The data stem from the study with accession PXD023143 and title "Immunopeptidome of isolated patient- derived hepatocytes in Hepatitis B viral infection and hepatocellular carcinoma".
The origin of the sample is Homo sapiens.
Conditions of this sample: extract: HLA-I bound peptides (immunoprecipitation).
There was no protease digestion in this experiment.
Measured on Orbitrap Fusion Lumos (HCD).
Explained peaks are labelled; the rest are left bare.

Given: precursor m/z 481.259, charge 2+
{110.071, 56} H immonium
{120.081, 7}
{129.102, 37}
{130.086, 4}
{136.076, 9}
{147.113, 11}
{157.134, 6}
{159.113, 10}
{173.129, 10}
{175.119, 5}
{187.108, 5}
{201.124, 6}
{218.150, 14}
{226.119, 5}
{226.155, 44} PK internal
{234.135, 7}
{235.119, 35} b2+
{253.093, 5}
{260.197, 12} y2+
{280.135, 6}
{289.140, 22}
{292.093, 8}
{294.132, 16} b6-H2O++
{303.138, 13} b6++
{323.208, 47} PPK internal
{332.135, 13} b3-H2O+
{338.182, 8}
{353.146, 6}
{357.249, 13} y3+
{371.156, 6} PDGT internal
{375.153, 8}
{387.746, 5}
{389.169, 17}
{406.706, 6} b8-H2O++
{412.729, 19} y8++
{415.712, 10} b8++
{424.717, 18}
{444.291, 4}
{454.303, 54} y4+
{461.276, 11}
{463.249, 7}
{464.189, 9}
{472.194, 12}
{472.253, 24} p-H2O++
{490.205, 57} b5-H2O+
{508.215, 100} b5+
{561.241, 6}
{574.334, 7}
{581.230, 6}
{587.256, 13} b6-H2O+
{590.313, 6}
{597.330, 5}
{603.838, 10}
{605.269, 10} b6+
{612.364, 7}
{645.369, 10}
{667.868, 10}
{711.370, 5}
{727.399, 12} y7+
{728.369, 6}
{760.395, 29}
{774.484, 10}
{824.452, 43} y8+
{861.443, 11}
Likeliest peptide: HPDGTPPKL
Posterior probability: 0.99
Alternative assignments: -
Chemical formula: C43H68N12O13 | Matched intensity: 60% | Cleavages seen: 6 of 8 | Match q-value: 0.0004 | Protein's organism: Homo sapiens | Order not shown by the fragments: D3-T5